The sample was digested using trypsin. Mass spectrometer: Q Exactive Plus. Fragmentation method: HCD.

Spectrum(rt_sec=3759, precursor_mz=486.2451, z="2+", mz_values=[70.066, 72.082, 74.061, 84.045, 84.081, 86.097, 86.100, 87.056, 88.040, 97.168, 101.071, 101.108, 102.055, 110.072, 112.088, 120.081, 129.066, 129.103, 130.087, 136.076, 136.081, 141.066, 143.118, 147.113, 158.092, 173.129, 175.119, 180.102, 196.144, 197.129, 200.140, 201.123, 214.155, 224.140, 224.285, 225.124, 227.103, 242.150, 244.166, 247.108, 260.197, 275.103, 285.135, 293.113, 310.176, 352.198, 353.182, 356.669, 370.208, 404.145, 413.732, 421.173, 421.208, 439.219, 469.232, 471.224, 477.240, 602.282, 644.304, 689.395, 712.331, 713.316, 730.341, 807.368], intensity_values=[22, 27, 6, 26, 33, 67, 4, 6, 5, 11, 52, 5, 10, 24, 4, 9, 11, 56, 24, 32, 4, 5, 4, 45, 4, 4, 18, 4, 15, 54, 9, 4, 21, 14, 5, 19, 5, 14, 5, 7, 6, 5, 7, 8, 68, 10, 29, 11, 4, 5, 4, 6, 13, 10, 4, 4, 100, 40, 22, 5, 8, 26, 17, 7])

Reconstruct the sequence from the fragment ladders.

With a charge of 2+, the precursor at m/z 486.2451 amounts to 970.476 Da as a neutral molecule.

y series from the C-terminal end, starting value H2O + H+ (19.018):
y1 147.113: +128.095 = K
y2 310.176: +163.063 = Y
y3 439.219: +129.043 = E
y4 602.282: +163.063 = Y
y5 730.341: +128.059 = Q
Gap between the last y ion and the whole peptide (MH+): 241.14 = a gap (could be L/I + Q, in either order)

Start at 1.007 (a proton) and follow the b series from the N-terminus:
b2 242.150: +241.143 = a gap (could be L/I + Q, in either order)
b3 370.208: +128.058 = Q

These steps get as far as {241.143}QYEYK, leaving the gaps open.

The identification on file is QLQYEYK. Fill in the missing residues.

241.143: QL, 241.143 by calculation
Total: 970.476 Da calculated, 970.476 Da from the precursor.

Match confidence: 0.99
Interpreted peaks: 84.045 Imm-E-H2O | 84.081 Imm-K-NH3 | 86.097 Imm-L/I | 101.071 a1 | 101.108 Imm-K | 102.055 Imm-E | 129.103 y1-H2O | 130.087 y1-NH3 | 136.076 Imm-Y | 147.113 y1 | 214.155 a2 | 224.140 b2-H2O | 225.124 b2-NH3 | 242.150 b2 | 275.103 int. YE-H2O | 293.113 int. YE | 310.176 y2 | 352.198 b3-H2O | 353.182 b3-NH3 | 356.669 y5-H2O++ | 370.208 b3 | 421.173 int. QYE | 421.208 y3-H2O | 439.219 y3 | 477.240 prec-H2O++ | 602.282 y4 | 644.304 b5-H2O | 712.331 y5-H2O | 713.316 y5-NH3 | 730.341 y5 | 807.368 b6-H2O